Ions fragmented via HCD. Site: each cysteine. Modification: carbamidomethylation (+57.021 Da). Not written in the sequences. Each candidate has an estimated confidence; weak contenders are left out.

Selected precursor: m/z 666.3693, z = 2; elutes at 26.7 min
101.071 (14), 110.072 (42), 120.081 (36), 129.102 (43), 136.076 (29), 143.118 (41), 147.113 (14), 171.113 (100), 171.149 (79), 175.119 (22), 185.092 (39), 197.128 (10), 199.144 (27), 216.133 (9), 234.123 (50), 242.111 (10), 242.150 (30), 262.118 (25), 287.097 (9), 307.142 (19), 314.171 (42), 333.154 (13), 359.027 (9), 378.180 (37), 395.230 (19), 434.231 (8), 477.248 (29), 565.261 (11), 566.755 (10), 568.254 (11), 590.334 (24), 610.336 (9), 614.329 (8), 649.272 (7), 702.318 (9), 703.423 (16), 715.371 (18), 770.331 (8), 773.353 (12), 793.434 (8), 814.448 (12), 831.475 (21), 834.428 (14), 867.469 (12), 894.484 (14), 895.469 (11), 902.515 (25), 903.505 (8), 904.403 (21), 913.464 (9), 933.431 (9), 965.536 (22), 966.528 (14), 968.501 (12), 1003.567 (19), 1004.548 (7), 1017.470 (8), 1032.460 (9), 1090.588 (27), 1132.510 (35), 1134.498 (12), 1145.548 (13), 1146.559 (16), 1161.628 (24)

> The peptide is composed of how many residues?
It contains 13 residues.

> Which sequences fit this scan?
VAASTAQLLVACK
Reliability: firm, 99%

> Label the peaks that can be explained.
101.07: Imm-Q
129.10: y1-H2O
143.12: a2
147.11: y1
171.11: b2
242.15: b3
307.14: y2
378.18: y3
477.25: y4
590.33: y5
703.42: y6
814.45: y7-NH3
831.48: y7
902.52: y8
1003.57: y9
1090.59: y10
1161.63: y11

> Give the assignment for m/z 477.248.
At m/z 477.248: y4, corresponding to the last 4 residues (VACK), charge 1+.

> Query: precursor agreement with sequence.
Calculated m/z: 666.3712; error: -2.9 ppm.